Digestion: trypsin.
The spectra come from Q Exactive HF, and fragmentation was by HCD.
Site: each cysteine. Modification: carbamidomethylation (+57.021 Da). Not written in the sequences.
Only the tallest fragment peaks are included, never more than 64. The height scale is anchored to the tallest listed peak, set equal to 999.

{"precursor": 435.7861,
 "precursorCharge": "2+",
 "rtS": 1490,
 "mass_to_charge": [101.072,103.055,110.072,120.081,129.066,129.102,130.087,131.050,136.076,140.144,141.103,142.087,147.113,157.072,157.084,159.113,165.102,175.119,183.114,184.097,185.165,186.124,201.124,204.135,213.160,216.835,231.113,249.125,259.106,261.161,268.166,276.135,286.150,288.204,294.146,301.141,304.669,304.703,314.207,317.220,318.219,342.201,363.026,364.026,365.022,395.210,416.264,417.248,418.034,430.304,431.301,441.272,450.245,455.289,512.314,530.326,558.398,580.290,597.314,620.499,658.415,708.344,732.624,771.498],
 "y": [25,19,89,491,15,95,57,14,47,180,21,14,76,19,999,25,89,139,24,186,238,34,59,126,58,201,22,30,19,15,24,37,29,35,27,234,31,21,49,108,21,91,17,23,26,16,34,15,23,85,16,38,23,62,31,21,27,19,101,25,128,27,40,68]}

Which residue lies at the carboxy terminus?
Lysine, symbol K.

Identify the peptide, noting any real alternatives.
VLK(+100.02)LLGK (very high)

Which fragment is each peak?
147.113 (y1); 204.135 (y2); 317.220 (y3); 430.304 (y4); 658.415 (y5); 771.498 (y6); 213.160 (b2); 441.272 (b3); 129.102 (y1-H2O); 130.087 (y1-NH3); 186.124 (y2-H2O); 185.165 (a2)